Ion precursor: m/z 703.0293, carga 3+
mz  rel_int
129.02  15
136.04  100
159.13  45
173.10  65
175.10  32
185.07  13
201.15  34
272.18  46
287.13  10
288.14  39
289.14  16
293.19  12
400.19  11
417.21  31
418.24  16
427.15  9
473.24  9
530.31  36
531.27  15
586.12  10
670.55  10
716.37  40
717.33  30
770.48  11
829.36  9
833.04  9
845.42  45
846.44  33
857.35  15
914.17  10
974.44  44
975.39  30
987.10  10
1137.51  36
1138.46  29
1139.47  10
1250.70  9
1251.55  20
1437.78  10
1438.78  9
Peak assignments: y1 +R 175.10, y2 +L 288.14, y3 +E 417.21, y4 +L 530.31, y5 +W 716.37, y6 +E 845.42, y7 +E 974.44, y8 +Y 1137.51, y9 +L 1250.70, b2 +SL 201.15, b3 +A 272.18, b9 857.35, y3-NH3 400.19, a2 173.10, imm Y 136.04, imm W 159.13, y4 13C 531.27, y7 13C 975.39, y8 13C 1138.46
Potential peptides:
  SLAISQAGELYEEWLELR: 99%
Formula: C95H147N23O31
Theoretical neutral mass: 2106.0633 Da
Explained intensity: 71%
Cleavages seen: 11 of 17
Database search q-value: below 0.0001
Neutral mass: 2106.066 Da

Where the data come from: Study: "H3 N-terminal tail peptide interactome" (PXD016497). The sample derives from Xenopus laevis. Sample details: material: egg extract; extract: biotinylated H3.3 N-terminal tail peptide pull-down, streptavidin beads. The protease used was trypsin. Instrument: Orbitrap Fusion, HCD. Expect fragment mass errors of up to 0.5 m/z.